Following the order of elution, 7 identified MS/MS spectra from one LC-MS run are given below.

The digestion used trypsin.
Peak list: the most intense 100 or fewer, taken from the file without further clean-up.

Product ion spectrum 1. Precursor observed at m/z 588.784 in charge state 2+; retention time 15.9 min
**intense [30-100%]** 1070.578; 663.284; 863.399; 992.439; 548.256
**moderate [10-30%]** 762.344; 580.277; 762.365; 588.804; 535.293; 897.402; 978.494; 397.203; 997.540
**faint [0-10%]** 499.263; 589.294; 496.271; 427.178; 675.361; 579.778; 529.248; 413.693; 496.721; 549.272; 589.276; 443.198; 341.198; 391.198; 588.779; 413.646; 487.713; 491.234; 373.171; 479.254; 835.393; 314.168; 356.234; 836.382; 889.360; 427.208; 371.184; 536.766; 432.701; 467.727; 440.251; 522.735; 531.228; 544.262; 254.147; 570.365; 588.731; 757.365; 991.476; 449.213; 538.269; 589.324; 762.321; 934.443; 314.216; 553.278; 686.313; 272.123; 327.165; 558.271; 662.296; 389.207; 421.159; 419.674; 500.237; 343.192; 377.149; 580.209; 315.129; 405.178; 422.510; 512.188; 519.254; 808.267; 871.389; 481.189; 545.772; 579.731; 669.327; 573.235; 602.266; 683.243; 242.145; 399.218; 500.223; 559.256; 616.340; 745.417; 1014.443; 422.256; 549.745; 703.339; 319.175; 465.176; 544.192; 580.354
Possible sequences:
  AIETVDGC[+57.0215]VGR - 99%
Interpreted peaks: 272.123 (internal VDG); 314.168 (b3); 373.171 (y7-NH3^2+); 397.203 (b4-H2O); 487.713 (y9-H2O^2+); 491.234 (y4); 496.271 (b5-H2O); 496.721 (y9^2+); 531.228 (y5-NH3); 544.262 (y10-H2O^2+); 548.256 (y5); 579.778 (prec-H2O^2+); 580.277 (prec-NH3^2+); 588.779 (prec^2+); 589.276 (prec^2+ 13C); 663.284 (y6); 762.344 (y7); 863.399 (y8); 992.439 (y9)

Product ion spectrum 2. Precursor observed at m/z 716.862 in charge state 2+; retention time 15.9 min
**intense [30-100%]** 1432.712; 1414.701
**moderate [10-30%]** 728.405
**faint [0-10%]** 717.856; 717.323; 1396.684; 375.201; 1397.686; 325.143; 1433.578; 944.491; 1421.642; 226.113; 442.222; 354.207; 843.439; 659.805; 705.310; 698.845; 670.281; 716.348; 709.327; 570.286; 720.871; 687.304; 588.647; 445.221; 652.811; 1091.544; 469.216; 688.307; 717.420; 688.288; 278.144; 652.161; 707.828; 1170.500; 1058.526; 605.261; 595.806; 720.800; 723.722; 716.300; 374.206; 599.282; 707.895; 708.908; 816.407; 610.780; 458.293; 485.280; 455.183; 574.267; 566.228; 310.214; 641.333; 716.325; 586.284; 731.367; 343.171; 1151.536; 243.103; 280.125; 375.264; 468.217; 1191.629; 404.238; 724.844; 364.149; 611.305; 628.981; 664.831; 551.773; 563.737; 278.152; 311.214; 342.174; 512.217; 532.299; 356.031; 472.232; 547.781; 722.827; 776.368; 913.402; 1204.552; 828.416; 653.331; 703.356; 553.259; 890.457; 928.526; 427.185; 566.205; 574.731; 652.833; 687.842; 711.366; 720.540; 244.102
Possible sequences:
  QNVFTDPQKPMK - 90%
Interpreted peaks: 243.103 (b2); 278.152 (y2); 325.143 (b3-NH3); 342.174 (b3); 375.201 (y3); 595.806 (y10^2+); 652.833 (y11^2+); 653.331 (y11^2+ 13C); 687.304 (b6-H2O); 688.288 (b6-NH3); 688.307 (b6-H2O 13C); 705.310 (b6); 711.366 (y6-NH3); 728.405 (y6); 843.439 (y7); 913.402 (b8-NH3); 944.491 (y8); 1058.526 (b9); 1091.544 (y9); 1432.712 (prec)

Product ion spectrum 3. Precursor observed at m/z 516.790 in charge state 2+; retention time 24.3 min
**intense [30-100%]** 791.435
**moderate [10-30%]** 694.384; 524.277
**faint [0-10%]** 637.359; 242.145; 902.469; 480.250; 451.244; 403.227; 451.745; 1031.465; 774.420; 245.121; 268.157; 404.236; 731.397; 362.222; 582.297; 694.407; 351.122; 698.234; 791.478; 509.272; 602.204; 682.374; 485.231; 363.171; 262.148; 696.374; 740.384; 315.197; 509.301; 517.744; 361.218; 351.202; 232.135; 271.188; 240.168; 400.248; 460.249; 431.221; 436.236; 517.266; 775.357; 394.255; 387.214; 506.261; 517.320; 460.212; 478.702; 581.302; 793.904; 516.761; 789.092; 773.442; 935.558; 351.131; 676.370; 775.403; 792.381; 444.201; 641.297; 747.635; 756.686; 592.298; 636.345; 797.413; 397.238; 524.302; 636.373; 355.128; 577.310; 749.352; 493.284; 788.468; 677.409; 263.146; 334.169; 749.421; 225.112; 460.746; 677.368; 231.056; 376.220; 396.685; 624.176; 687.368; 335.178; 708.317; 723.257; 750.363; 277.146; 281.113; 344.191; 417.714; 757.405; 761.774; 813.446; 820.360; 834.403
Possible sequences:
  LQPGIYVSR - 99%
Interpreted peaks: 245.121 (y2-NH3); 262.148 (y2); 344.191 (y3-NH3); 361.218 (y3); 376.220 (internal IYV); 387.214 (y7-H2O^2+); 451.244 (y8-H2O^2+); 451.745 (y8-H2O^2+ 13C); 460.249 (y8^2+); 509.301 (b5); 524.277 (y4); 637.359 (y5); 676.370 (y6-H2O); 677.368 (y6-H2O 13C); 694.384 (y6); 773.442 (y7-H2O); 774.420 (y7-NH3); 791.435 (y7); 902.469 (y8-NH3)

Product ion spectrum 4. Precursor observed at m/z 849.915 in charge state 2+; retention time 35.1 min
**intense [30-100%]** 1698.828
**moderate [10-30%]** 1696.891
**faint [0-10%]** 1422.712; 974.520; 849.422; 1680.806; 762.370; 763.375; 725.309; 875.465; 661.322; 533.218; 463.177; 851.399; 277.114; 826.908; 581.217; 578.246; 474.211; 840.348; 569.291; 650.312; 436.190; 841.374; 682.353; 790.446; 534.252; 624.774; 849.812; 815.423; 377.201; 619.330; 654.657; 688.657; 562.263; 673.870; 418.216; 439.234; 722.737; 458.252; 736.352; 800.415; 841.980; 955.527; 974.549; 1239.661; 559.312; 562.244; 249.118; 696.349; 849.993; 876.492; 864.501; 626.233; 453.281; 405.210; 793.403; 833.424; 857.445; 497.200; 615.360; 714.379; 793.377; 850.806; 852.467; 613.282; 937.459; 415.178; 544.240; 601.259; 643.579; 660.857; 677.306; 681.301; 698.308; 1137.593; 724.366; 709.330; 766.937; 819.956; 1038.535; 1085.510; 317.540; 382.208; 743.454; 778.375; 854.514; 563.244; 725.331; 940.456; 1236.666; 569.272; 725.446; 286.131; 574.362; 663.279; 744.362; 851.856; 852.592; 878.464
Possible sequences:
  FEGEVYVLTKDEGGR - 90%
Interpreted peaks: 277.114 (b2); 463.177 (b4); 534.252 (a5); 544.240 (b5-H2O); 562.244 (b5); 563.244 (b5 13C); 569.291 (y10^2+); 661.322 (y6); 725.309 (b6); 744.362 (y7-H2O); 762.370 (y7); 763.375 (y7 13C); 857.445 (y8-H2O); 937.459 (b8); 974.520 (y9); 1422.712 (y13); 1698.828 (prec)

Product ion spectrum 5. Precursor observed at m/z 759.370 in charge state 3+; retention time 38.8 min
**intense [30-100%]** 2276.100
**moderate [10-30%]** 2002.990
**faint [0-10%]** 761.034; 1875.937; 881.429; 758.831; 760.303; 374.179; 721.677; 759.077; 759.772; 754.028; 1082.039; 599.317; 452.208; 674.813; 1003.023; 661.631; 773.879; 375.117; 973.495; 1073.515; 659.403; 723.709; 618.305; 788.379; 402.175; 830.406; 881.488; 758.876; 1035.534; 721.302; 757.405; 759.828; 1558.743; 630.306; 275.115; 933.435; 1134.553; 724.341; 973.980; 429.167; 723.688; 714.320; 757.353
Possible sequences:
  LC[+57.0215]GAINTVVNMRDENGQVTGK - 90%
Interpreted peaks: 402.175 (b4); 674.813 (y12^2+); 721.677 (y20^3+); 724.341 (y13^2+); 773.879 (y14^2+); 881.429 (y16^2+); 973.495 (y18^2+); 1073.515 (y20-NH3^2+); 1082.039 (y20^2+); 2002.990 (y19); 2276.100 (prec)

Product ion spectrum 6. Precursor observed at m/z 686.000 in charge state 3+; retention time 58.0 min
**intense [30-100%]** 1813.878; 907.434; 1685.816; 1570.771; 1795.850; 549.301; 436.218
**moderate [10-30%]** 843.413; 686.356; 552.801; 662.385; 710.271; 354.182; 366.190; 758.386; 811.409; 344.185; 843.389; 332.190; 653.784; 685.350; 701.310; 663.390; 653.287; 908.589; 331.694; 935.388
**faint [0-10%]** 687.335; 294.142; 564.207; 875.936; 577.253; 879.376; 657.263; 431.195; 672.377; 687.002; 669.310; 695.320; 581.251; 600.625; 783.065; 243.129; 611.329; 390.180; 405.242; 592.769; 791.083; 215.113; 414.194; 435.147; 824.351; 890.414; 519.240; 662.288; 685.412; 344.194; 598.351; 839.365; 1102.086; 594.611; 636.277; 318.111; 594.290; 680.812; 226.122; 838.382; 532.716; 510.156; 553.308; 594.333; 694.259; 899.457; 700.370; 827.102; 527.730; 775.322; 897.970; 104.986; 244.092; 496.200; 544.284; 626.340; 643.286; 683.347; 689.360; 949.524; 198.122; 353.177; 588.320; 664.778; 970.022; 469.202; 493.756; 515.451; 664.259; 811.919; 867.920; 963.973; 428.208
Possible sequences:
  EIQDGDFFKNEALLAAM[+15.9949]K - 99%
Interpreted peaks: 243.129 (b2); 244.092 (internal QD); 294.142 (y2); 331.694 (y6^2+); 353.177 (b3-H2O); 414.194 (internal IQDG); 428.208 (internal NEAL); 435.147 (internal DGDF); 436.218 (y4); 544.284 (y10-NH3^2+); 549.301 (y5); 552.801 (y10^2+); 553.308 (y10^2+ 13C); 594.333 (y11-CH4SO^2+); 626.340 (y11^2+); 653.287 (b11-H2O^2+); 653.784 (b11-NH3^2+); 662.288 (b11^2+); 662.385 (y6); 663.390 (y6 13C); 811.409 (y15-CH4SO^2+); 843.413 (y15^2+); 907.434 (y16^2+); 935.388 (b8-NH3); 963.973 (y17^2+); 1570.771 (y14); 1685.816 (y15); 1795.850 (y16-H2O); 1813.878 (y16)

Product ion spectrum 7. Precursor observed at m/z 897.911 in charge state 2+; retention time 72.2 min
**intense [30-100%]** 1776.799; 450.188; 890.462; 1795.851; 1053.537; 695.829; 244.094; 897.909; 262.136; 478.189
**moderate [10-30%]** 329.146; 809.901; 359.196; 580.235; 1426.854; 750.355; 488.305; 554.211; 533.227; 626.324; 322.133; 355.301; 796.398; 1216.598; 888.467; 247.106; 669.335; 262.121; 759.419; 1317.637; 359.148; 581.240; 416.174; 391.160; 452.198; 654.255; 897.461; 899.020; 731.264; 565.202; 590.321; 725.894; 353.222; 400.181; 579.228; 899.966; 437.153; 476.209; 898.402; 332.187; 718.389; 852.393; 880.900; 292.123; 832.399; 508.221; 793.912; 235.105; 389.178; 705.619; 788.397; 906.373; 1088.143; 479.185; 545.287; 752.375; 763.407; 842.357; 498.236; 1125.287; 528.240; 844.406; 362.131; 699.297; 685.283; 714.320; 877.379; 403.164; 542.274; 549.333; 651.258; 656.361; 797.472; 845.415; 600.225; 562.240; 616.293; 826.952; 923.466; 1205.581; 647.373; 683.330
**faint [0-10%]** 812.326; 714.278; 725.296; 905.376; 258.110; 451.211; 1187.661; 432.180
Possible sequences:
  AADGYTYYMAEALLDK - 99%
Interpreted peaks: 258.110 (b3); 262.136 (y2); 478.189 (b5); 488.305 (y4); 579.228 (b6); 759.419 (y7); 890.462 (y8); 897.909 (prec^2+); 905.376 (b8); 1053.537 (y9); 1216.598 (y10); 1317.637 (y11)